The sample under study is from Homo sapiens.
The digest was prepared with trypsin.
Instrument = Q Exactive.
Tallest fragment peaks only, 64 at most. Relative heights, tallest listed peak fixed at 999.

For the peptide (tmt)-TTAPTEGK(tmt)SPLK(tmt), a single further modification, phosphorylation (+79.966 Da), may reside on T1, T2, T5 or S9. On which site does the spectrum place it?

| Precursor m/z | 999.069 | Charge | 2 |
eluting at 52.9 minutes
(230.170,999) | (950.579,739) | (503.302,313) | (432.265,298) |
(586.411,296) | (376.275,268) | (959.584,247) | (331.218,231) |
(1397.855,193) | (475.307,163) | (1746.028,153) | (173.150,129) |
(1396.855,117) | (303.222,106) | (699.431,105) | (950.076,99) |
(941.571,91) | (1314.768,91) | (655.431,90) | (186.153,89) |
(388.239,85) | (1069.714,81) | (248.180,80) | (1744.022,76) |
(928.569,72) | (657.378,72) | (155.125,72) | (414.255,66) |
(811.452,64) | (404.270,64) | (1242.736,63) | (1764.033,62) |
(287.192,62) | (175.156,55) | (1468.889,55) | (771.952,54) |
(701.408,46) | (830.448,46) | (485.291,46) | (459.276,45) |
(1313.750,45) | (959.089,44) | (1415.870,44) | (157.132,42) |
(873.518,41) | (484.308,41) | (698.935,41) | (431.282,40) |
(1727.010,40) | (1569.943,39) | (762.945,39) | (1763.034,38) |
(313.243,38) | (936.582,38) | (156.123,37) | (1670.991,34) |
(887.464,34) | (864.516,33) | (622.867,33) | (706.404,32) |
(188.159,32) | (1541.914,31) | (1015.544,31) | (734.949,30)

The modification is on S9: (tmt)-TTAPTEGK(tmt)S(ph)PLK(tmt). There is a fit between b5 at 701.408, b6 at 830.448 and b7 at 887.464 and S9, and none between b5 at 701.408, b6 at 830.448 and b7 at 887.464 and T5. The observation of b2 at 432.265, b3 at 503.302 and b5 at 701.408 is consistent with S9 and inconsistent with T2. With the modification on S9 there is a fit to b1 at 331.218, b2 at 432.265 and b3 at 503.302; with it on T1 there is not.

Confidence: very high
Peak labels: 230.170 tag ion | 503.302 b3 | 432.265 b2 | 586.411 y3 | 376.275 y1 | 331.218 b1 | 1397.855 y9-H3PO4 13C | 475.307 a3 | 1396.855 y9-H3PO4 | 303.222 a1 | 950.076 parent-H3PO4^2 | 655.431 y4-H3PO4 | 1069.714 y6-H3PO4 | 657.378 b9-H3PO4^2 | 414.255 b2-H2O | 404.270 a2 | 701.408 b5 | 830.448 b6 | 485.291 b3-H2O | 1313.750 b9-H3PO4 | 698.935 y9-H3PO4^2 | 887.464 b7 | 622.867 b8^2